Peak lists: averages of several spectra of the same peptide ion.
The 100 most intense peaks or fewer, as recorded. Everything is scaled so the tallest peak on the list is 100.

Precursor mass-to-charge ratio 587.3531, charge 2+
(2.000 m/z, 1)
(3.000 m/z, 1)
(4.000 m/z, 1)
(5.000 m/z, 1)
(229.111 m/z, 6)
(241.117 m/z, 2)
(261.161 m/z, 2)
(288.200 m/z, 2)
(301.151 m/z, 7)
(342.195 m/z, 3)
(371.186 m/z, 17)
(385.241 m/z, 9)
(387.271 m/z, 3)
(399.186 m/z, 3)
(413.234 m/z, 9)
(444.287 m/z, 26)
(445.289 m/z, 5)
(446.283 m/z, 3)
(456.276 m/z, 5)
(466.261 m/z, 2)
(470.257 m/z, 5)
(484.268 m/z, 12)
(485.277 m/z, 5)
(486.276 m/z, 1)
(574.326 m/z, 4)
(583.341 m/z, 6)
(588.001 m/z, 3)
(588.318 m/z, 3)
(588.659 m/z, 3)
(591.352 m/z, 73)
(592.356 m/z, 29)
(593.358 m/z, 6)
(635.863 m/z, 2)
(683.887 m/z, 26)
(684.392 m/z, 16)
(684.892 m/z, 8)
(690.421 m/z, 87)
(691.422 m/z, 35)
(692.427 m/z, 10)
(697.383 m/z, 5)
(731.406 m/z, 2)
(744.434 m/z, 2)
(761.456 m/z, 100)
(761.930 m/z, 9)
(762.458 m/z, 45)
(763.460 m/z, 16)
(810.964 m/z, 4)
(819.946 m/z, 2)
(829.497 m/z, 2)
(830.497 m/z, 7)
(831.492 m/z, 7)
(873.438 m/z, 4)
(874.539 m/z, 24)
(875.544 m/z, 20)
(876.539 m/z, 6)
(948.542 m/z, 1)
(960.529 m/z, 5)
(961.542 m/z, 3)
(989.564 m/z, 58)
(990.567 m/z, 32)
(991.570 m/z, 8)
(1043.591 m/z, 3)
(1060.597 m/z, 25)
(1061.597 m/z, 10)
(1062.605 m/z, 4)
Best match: LADLAVFGVLR, probability 0.99
Chemical formula: C55H92N14O14
Explained intensity: 84%
Bonds covered: 9 of 10
Residues whose order the peaks leave open: L10-R11
Peaks accounted for: y2 = 288.20 | y3 = 387.27 | y4 = 444.29 | y5 = 591.35 | y6 = 690.42 | y7 = 761.46 | y8 = 874.54 | y9 = 989.56 | y10 = 1060.60 | b4 = 413.23 | b5 = 484.27 | b6 = 583.34 | y5-NH3 = 574.33 | y7-NH3 = 744.43 | b5-H2O = 466.26 | a4 = 385.24 | a5 = 456.28 | int DL = 229.11 | int ADLA = 371.19 | y4 M+1 = 445.29 | b5 M+1 = 485.28 | b5 M+2 = 486.28 | y5 M+1 = 592.36 | y5 M+2 = 593.36 | y6 M+1 = 691.42 | y6 M+2 = 692.43 | y7 M+1 = 762.46 | y7 M+2 = 763.46 | y8 M+1 = 875.54 | y8 M+2 = 876.54 | y9 M+1 = 990.57 | y9 M+2 = 991.57 | y10 M+1 = 1061.60 | y10 M+2 = 1062.61

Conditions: Material from Zea mays was analysed. The technique used to fragment the peptides was CID.